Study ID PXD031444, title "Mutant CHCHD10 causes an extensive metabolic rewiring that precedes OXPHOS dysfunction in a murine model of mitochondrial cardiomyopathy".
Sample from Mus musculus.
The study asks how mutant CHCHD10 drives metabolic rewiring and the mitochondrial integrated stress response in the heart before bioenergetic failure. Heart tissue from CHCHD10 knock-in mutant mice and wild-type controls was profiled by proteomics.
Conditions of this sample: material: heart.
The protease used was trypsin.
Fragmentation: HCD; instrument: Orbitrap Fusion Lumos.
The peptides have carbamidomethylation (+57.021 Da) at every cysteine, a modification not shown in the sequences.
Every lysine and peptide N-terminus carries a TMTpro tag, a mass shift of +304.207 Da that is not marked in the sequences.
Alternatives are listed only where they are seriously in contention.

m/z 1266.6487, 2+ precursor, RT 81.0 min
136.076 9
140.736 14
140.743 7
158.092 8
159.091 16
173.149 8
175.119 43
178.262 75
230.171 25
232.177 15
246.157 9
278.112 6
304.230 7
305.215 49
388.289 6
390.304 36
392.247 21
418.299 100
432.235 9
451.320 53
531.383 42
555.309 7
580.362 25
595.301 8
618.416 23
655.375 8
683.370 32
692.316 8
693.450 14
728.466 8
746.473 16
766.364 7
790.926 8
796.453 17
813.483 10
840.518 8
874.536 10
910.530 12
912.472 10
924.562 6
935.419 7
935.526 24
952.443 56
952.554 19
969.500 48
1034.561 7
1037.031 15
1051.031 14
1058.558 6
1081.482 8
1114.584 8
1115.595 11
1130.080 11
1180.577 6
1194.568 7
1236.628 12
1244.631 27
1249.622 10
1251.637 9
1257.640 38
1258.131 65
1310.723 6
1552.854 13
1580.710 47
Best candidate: SYQLRPGTMIEWGNYWAR, confident
PTMs: only the fixed ones | Elemental formula: C110[13C]7H171N29[15N]2O30S | Theoretical neutral mass: 2531.2704 Da | Error: +4.9 ppm | Share of listed intensity explained: 45% | Bonds covered: 14 of 17 | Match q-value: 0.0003 | Protein match: Protein NipSnap homolog 2 (Nipsnap2, O55126) | Taxon: Mus musculus | Measured neutral mass: 2531.283 Da | Residues the ladder does not order: P6-M9
Peaks accounted for:
- imm(Y), 136.076
- y1-NH3, 158.092
- imm(W), 159.091
- y1, 175.119
- y2, 246.157
- int NY, 278.112
- intact tag, 305.215
- b1, 392.247
- y3, 432.235
- b2, 555.309
- y4, 595.301
- a3, 655.375
- b3, 683.370
- y5-NH3, 692.316
- y6, 766.364
- b11++, 790.926
- b4, 796.453
- b13++, 912.472
- a5, 924.562
- y7-NH3, 935.419
- b5-NH3, 935.526
- y7, 952.443
- b5, 952.554
- b14++, 969.500
- b15++, 1051.031
- y8, 1081.482
- y9, 1194.568
- precursor-H2O++, 1257.640
- precursor-NH3++, 1258.131
Looks chimeric with: LLSQQCSYMGGCFLEK/2 at m/z 1265.15, with y1 451.320, b2 531.383, y2 580.362, b3 618.416, y3 693.450, b4 746.473, y4 840.518, b5 874.536, b6 1034.561, y7 1114.584